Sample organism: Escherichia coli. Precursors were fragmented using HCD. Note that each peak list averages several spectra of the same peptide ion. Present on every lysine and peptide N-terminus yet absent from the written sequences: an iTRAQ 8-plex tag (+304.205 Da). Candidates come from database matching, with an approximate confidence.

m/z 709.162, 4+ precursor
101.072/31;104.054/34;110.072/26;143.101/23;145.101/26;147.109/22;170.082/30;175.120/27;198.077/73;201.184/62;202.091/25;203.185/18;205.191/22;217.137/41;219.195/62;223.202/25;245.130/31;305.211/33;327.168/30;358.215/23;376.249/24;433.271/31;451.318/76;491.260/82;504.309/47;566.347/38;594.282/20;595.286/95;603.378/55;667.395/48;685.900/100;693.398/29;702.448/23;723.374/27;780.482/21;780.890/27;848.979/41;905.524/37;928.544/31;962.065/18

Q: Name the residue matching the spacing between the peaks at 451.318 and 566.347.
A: Difference 115.029, in line with aspartate (D) (residue mass 115.027).

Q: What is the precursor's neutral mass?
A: 2832.619 Da, calculated as (m/z − 1.00728) × 4.

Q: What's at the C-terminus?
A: That is lysine (K).

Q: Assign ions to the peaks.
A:
  451.318 y1+
  566.347 y2+
  667.395 y3+
  780.482 y4+
  376.249 b1+
  685.900 b7++
  848.979 b10++
  905.524 b11++
  962.065 b12++
  327.168 internal-PTQ
  358.215 internal-LLM
  101.072 Imm-Q
  104.054 Imm-M
  305.211 intact tag

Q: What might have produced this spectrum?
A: ATFEQGKPTQLLMLTDK
Certainty: confident

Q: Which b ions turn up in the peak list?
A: b1, b7, b10, b11 and b12.

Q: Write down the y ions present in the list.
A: y1, y2, y3 and y4.

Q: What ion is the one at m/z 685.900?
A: What appears at m/z 685.900 is b7++, namely the first 7 residues (ATFEQGK), charge 2+.